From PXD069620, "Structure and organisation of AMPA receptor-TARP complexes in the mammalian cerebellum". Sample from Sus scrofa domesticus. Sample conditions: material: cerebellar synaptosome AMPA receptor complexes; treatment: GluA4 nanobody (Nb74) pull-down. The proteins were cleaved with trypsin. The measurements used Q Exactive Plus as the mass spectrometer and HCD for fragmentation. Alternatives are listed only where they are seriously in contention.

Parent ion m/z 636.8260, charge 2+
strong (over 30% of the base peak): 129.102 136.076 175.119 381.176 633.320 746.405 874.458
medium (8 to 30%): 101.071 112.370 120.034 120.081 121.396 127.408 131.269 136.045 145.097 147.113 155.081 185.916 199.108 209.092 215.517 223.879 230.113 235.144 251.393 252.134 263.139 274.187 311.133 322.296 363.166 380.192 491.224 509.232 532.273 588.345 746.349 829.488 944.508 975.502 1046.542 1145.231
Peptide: EPATQITEEVR (firm)
Elemental formula: C53H89N15O21
Calculated mass: 1271.6357 Da
Precursor mass error: +1.3 ppm
Observed mass: 1271.637 Da
Residues whose order the peaks leave open: E1-P2
Marked peaks: [(175.119, "y1+"), (274.187, "y2+"), (532.273, "y4+"), (633.320, "y5+"), (746.405, "y6+"), (874.458, "y7+"), (975.502, "y8+"), (1046.542, "y9+"), (209.092, "b2-H2O+"), (381.176, "b4-H2O+"), (509.232, "b5-H2O+"), (199.108, "a2+"), (230.113, "int. TQ"), (101.071, "Imm-Q")]